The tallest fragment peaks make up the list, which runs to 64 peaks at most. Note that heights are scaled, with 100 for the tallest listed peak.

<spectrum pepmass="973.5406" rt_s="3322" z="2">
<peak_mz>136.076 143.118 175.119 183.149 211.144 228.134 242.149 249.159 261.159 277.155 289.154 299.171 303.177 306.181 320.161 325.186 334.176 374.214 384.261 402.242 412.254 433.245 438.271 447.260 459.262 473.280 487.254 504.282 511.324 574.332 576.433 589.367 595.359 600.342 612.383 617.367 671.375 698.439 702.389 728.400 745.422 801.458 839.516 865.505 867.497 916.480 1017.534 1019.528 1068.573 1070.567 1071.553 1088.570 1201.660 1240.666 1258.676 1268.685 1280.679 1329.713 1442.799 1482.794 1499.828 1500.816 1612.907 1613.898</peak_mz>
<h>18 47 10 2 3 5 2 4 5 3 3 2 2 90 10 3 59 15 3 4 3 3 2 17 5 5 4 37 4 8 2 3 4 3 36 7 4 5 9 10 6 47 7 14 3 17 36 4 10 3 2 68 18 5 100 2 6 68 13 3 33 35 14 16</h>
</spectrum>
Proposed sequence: (+57.02)-LYIGLAGLATDVQTVAQR
How sure: weak, 45%
Ion assignments:
175.119 y1
303.177 y2
374.214 y3
473.280 y4
574.332 y5
702.389 y6
801.458 y7
916.480 y8
1017.534 y9
1088.570 y10
1201.660 y11
1258.676 y12
1329.713 y13
1442.799 y14
1499.828 y15
1612.907 y16
334.176 b2
447.260 b3
504.282 b4
617.367 b5
745.422 b7
1070.567 y10-H2O
1071.553 y10-NH3
1240.666 y12-H2O
1482.794 y15-NH3
143.118 a1
306.181 a2
589.367 a5
228.134 internal VQ
242.149 internal GLA
249.159 internal YI-CO
277.155 internal YI
299.171 internal VAQ
136.076 imm(Y)
1613.898 y16 13C

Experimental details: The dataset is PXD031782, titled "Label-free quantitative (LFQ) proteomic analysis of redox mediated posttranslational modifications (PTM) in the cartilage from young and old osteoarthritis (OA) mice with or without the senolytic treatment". The sample under study is from Mus musculus. The study asks whether intra-articular senolytic treatment (UBX0101, a p53/MDM2 interaction inhibitor) changes oxidative post-translational modifications (advanced glycation and lipoxidation end products) and protein abundance in knee joint cartilage of young and aged mice with surgically induced osteoarthritis. Young (10 week) and aged (19 month) male mice received anterior cruciate ligament transection and then vehicle or UBX0101 injections, and cartilage proteins were analysed by label-free proteomics. Recorded for this sample: strain: C57BL/6; material: knee joint cartilage; health: osteoarthritis (anterior cruciate ligament transection). Cleavage enzyme: trypsin. What were the spectra measured on? Q Exactive HF.